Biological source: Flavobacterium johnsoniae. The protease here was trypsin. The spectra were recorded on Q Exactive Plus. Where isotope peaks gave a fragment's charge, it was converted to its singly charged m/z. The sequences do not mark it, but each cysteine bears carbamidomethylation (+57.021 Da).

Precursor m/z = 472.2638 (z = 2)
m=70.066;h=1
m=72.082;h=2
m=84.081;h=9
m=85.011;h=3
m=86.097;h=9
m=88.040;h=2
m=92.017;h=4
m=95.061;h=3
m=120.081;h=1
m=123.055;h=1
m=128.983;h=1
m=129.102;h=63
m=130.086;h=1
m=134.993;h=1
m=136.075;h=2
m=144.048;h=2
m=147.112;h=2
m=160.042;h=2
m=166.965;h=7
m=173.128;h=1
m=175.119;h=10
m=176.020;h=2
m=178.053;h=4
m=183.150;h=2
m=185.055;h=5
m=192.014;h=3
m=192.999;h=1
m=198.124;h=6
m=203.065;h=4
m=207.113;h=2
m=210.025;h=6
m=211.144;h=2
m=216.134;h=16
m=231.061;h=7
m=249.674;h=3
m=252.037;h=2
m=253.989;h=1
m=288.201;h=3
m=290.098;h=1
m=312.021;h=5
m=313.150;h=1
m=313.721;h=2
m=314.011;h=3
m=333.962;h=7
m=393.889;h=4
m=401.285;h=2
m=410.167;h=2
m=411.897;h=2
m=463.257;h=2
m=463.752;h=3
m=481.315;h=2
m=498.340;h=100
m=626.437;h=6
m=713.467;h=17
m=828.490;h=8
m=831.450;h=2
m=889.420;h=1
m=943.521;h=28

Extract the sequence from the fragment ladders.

The precursor m/z of 472.2638 at charge 2+ translates to a neutral mass of 942.513 Da.

y ions read from the C-terminal end; the starting point is water plus a proton (19.018):
y1 175.119: +156.101 = R
y2 288.201: +113.082 = L/I
y3 401.285: +113.084 = L/I
y4 498.340: +97.055 = P
y5 626.437: +128.097 = K
y6 713.467: +87.030 = S
y7 828.490: +115.023 = D
What remains between the final y ion and the whole peptide (MH+)? 115.03 = D

Matched to DDSKPILR, 942.513 Da calc. The ladders do not distinguish L from I.

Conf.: 0.99
What each peak is: y1 = 175.119 | y2 = 288.201 | y3 = 401.285 | y4 = 498.340 | y4 2+ = 249.674 | y5 = 626.437 | y5 2+ = 313.721 | y6 = 713.467 | y7 = 828.490 | b2 = 231.061 | y4-NH3 = 481.315 | a1 = 88.040 | a2 = 203.065 | a3 = 290.098 | parent-H2O 2+ = 463.257 | parent-NH3 2+ = 463.752 | parent = 943.521 | internal PI-CO = 183.150 | internal SK-H2O = 198.124 | internal PI = 211.144 | internal SK = 216.134 | immonium P = 70.066 | immonium K-NH3 = 84.081 | immonium L/I = 86.097